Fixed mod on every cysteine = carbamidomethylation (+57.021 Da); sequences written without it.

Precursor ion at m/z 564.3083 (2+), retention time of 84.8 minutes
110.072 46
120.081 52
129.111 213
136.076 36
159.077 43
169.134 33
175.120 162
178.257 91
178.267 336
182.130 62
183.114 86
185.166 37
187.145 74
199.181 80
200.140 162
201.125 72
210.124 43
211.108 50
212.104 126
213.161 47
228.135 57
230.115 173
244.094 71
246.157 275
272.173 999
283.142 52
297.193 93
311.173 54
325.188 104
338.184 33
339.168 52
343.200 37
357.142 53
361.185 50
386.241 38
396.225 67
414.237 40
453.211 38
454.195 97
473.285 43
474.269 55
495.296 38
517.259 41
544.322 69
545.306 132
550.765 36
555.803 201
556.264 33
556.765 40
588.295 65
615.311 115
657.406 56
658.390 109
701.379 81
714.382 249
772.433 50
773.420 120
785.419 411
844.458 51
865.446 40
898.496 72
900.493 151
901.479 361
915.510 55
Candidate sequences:
1. GATIAVEVDPR | 99%
Modified residues: none
Elemental formula: C48H82N14O17
Calculated monoisotopic mass: 1126.5982 Da
Matched intensity: 38%
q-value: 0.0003
Protein match: Coproporphyrinogen-III oxidase (RHE_PD00262, Q8KLE7)
Matched peaks:
175.120 y(1)
212.104 b(3)-H2O
230.115 b(3)
272.173 y(2)
325.188 b(4)-H2O
343.200 b(4)
386.241 a(5)
396.225 b(5)-H2O
414.237 b(5)
495.296 b(6)-H2O
615.311 y(5)
714.382 y(6)
785.419 y(7)
898.496 y(8)

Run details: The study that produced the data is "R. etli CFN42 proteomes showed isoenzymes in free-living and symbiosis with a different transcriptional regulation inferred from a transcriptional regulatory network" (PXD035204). The biological material was derived from Rhizobium etli CFN 42. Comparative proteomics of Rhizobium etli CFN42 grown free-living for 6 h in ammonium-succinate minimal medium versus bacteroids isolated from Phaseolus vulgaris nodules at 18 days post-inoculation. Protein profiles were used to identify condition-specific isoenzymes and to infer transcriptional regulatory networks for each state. Sample details: strain: CFN42; material: bacteroids from root nodules; setting: symbiosis with Phaseolus vulgaris; time: 18 days post-inoculation. For digestion, trypsin was used. The spectra come from LTQ, and fragmentation was by HCD.